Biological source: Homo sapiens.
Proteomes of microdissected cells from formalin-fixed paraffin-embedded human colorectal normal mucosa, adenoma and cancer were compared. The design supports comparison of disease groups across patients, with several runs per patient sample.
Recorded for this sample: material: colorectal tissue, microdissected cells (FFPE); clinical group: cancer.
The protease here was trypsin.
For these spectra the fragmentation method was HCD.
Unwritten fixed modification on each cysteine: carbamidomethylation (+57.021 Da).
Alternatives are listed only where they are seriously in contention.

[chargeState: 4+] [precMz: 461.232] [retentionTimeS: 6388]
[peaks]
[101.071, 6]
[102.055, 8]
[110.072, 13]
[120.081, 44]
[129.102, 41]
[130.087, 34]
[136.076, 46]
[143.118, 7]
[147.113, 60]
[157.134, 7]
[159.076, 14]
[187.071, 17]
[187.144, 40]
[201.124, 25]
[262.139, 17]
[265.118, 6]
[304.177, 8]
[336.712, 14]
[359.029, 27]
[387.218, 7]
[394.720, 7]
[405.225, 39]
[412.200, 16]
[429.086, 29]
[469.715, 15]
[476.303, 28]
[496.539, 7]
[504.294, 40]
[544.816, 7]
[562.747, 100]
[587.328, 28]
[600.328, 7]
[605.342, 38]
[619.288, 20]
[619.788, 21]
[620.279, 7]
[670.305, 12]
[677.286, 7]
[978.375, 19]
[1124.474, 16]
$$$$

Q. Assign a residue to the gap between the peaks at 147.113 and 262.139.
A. Gap 115.026: aspartate (D), residue mass 115.027.

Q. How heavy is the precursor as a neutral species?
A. 1840.899 Da, the result of (m/z minus 1.00728) times 4.

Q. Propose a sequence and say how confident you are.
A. RFTVTIGEDEREFDK
Conf.: 99%

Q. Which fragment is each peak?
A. y1 147.113, y2 262.139, y6++ 412.200, y7++ 469.715, y9++ 562.747, y10++ 619.288, b2 304.177, b3 405.225, b4 504.294, b5 605.342, y1-H2O 129.102, y1-NH3 130.087, b3-H2O 387.218, b5-H2O 587.328, int. GE-CO 159.076, int. GE 187.071, int. TV 201.124, imm E 102.055, imm F 120.081, y10++ isotope 619.788

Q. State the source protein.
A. Zinc finger CCCH domain-containing protein 18 (ZC3H18, Q86VM9), residues 329 to 343.

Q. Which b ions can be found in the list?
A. b2, b3, b4 and b5.

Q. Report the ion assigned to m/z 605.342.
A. Peak at m/z 605.342, assigned b5: the first 5 residues (RFTVT), charge 1+.